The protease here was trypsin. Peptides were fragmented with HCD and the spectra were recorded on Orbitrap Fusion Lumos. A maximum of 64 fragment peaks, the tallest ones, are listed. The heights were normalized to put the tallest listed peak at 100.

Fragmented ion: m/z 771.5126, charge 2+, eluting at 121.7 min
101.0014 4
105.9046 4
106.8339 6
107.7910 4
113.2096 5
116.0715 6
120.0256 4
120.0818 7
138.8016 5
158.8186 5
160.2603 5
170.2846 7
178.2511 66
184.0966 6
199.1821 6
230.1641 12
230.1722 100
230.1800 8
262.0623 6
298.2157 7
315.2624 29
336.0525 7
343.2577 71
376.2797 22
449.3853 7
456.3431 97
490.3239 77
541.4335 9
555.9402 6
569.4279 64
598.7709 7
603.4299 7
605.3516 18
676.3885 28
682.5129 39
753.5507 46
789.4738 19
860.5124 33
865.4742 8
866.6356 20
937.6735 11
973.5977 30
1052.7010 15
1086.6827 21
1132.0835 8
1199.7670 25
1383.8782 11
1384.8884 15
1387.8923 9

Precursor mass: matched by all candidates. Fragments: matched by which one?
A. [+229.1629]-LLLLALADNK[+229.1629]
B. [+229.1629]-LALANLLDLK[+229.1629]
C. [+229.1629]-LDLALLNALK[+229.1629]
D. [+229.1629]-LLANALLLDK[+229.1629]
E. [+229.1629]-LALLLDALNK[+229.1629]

Answer: A

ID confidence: 0.99
Ions assigned:
230.1722 → intact tag
298.2157 → int LLA
315.2624 → a1
343.2577 → b1
376.2797 → y1
456.3431 → b2
490.3239 → y2
541.4335 → a3
569.4279 → b3
605.3516 → y3
676.3885 → y4
682.5129 → b4
753.5507 → b5
789.4738 → y5
860.5124 → y6
866.6356 → b6
937.6735 → b7
973.5977 → y7
1052.7010 → b8
1086.6827 → y8
1199.7670 → y9